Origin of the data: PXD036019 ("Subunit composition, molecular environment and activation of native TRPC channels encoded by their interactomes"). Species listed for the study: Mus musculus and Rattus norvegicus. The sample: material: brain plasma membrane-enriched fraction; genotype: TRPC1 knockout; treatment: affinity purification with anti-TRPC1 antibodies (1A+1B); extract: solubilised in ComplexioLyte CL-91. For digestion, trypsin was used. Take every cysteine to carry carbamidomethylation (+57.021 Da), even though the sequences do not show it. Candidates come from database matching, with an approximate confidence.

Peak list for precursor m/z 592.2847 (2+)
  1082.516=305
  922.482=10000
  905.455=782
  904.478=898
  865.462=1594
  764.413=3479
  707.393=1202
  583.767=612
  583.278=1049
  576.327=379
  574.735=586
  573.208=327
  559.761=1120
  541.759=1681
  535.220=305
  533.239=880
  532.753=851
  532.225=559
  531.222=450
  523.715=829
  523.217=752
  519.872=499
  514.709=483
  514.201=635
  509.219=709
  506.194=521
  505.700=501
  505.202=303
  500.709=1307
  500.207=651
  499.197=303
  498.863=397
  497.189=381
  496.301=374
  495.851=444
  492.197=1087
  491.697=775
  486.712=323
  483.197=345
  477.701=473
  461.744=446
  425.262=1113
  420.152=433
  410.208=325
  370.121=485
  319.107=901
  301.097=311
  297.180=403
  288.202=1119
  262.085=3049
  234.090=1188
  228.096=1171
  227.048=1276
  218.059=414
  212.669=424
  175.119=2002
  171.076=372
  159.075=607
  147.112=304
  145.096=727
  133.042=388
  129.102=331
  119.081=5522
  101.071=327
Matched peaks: {"175.119": "y1 +R", "288.202": "y2 +L", "425.262": "y3 +H", "496.301": "y4 +A", "297.180": "y5^2+ +P", "707.393": "y6 +N", "764.413": "y7 +G", "865.462": "y8 +T", "922.482": "y9 +G", "461.744": "y9^2+", "1082.516": "y10 +C", "541.759": "y10^2+", "262.085": "b2 +TC", "319.107": "b3 +G", "420.152": "b4 +T", "576.327": "y5-NH3", "904.478": "y9-H2O", "905.455": "y9-NH3", "532.753": "y10-H2O^2+", "301.097": "b3-H2O", "573.208": "b6-H2O", "234.090": "a2", "583.278": "precursor-H2O^2+", "583.767": "precursor-NH3^2+", "159.075": "internal GT", "218.059": "internal CG", "133.042": "immonium C(cam)"}
What it could be:
#1 TCGTGNPAHLR (very strong)
Modified residues: only the fixed ones | Monoisotopic mass: 1182.5564 Da | Matched intensity: 57% | Bond coverage: 10 of 10 | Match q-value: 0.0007 | Order not fixed by the main ion series: none